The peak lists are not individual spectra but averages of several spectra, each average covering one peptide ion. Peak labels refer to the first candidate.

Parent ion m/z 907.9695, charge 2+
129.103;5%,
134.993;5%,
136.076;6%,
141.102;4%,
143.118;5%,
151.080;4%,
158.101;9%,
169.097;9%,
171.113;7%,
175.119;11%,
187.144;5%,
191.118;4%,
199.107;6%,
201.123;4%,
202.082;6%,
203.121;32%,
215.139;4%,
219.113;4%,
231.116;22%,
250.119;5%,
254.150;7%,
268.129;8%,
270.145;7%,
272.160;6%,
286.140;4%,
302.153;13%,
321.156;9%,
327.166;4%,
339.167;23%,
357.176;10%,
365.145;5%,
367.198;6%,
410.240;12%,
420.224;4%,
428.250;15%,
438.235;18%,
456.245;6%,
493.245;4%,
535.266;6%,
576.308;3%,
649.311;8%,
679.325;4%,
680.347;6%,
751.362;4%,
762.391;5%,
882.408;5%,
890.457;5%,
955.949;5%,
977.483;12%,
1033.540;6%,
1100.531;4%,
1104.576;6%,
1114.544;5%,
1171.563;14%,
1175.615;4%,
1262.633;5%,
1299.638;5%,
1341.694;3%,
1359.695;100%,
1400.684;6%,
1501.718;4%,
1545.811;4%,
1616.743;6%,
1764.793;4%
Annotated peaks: y1 +R 175.119, y9 1033.540, y10 +A 1104.576, y11 +A 1175.615, y12 +S 1262.633, y13 +P 1359.695, y13(2+) 680.347, y15 +SV 1545.811, b2 +AP 169.097, b3 +T 270.145, b4 +S 357.176, b5 +V 456.245, y13-18 1341.694, b4-18 339.167, b5-18 438.235, a2 141.102, a5 428.250, int PTS-18 268.129, int PTS 286.140, int PSAA 327.166
Possible sequences:
* APTSVPSAASCALEEILR - 0.99
Calculated monoisotopic mass: 1813.9244 Da
Protein match: Probable hypoxanthine oxidase XdhD (xdhD, Q46814)
Residues: 609-626
Taxon: Escherichia coli
Residues the ladder does not order: A1-P2, S10-L17

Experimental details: The material is from Escherichia coli. Which fragmentation method? HCD.